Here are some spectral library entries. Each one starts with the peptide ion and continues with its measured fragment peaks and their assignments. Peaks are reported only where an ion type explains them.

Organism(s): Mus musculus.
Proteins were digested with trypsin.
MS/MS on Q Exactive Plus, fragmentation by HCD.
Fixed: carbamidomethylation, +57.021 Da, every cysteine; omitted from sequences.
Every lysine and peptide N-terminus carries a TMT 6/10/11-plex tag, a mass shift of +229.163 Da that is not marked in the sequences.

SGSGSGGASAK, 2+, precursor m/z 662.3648
230.169(100) tag ion
289.206(10) a(1)
317.201(18) b(1)
346.228(2) a(2)
374.223(9) b(2)
376.274(32) y(1)
433.261(8) a(3)
447.312(12) y(2)
461.254(12) b(3)
490.281(1) a(4)
518.275(8) b(4)
534.343(16) y(3)
577.311(8) a(5)
587.297(1) b(5)-H2O
605.306(9) b(5)
605.380(6) y(4)
653.359(14) precursor-H2O²⁺
691.353(1) a(7)
719.350(11) b(7)
762.389(8) a(8)
788.440(1) y(7)-H2O
790.387(12) b(8)
806.453(6) y(7)
849.421(5) a(9)
863.475(10) y(8)
877.418(14) b(9)
920.457(4) a(10)
930.446(5) b(10)-H2O
948.456(7) b(10)
950.503(3) y(9)
1007.525(11) y(10)
Estimated confidence: secure